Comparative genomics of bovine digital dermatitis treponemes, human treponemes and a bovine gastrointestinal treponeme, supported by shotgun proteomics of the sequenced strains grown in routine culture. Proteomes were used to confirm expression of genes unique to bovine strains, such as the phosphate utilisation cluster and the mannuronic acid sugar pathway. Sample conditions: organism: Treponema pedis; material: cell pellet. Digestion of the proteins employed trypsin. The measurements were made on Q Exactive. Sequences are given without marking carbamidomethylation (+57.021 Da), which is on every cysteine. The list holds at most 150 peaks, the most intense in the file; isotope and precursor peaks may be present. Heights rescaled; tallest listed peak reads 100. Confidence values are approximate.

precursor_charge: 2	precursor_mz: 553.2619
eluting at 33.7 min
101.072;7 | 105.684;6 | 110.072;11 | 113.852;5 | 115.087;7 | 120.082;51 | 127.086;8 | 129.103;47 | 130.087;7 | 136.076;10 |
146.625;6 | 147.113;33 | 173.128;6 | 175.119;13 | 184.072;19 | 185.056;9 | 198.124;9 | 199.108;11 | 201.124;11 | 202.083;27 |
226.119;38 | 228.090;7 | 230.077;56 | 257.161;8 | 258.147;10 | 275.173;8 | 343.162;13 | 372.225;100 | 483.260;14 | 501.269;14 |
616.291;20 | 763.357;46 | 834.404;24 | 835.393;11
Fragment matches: {"147.113": "y1", "275.173": "y2", "372.225": "y3", "501.269": "y4", "616.291": "y5", "763.357": "y6", "230.077": "b2", "343.162": "b3", "129.103": "y1-H2O", "130.087": "y1-NH3", "257.161": "y2-H2O", "258.147": "y2-NH3", "483.260": "y4-H2O", "202.083": "a2", "198.124": "internal-PQ-CO", "226.119": "internal-PQ", "101.072": "imm. Q", "120.082": "imm. F"}
Best candidate: NDLFDEPQK
Posterior probability: 99%
Mods: none; Elemental formula: C48H72N12O18; Monoisotopic mass: 1104.5088 Da; Precursor error: +0.4 ppm; Matched intensity: 76%; Bonds covered: 7 of 8; Observed mass: 1104.509 Da; Order not fixed by the main ion series: N1-D2